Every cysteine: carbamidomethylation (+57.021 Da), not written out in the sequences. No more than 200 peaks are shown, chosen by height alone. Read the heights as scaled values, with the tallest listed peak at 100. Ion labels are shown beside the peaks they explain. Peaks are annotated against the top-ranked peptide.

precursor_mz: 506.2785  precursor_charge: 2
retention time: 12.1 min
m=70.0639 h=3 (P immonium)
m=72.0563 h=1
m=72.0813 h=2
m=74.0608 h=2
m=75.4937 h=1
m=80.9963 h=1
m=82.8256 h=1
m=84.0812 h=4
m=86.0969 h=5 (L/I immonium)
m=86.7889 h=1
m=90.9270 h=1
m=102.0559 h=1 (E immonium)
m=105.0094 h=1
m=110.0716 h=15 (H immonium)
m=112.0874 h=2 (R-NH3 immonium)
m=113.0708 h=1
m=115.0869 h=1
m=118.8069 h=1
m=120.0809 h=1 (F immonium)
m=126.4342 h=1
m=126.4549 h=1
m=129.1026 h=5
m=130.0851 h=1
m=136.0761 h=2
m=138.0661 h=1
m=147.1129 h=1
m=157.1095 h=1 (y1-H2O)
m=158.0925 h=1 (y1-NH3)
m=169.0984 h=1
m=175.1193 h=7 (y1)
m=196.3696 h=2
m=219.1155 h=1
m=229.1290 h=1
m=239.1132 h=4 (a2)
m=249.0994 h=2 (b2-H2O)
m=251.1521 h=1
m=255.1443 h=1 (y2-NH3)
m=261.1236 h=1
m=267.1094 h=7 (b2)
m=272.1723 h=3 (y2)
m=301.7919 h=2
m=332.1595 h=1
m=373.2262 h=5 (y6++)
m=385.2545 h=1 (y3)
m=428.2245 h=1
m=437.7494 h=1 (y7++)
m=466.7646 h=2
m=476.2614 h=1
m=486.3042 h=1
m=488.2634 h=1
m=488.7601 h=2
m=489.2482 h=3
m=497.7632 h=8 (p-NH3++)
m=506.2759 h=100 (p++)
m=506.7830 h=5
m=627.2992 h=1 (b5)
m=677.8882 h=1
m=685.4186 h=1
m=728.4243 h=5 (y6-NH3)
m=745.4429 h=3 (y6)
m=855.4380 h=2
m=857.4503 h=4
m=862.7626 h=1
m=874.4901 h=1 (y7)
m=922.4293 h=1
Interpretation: HEGFRIPR
Probability correct: 99%
Calculated mass: 1010.5410 Da
Error: +1.4 ppm
From protein: Endocytosis protein 3 (SMACR_01000, A0A8S8ZLS1)
Protein positions: 206-213
Protein's organism: Sordaria macrospora
Observed mass: 1010.542 Da
Residues whose order the peaks leave open: G3-R5

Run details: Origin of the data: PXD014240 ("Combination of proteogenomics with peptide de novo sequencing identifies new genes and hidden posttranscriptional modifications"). This one is from Sordaria macrospora. Experimental condition: strain: R19027 (wild type); genotype: wild type; genome: PRJNA391581; material: mycelium; time: 7 days; medium: BMM liquid medium; method: trypsin digestion, pH 8. The peptides come from proteins digested with trypsin.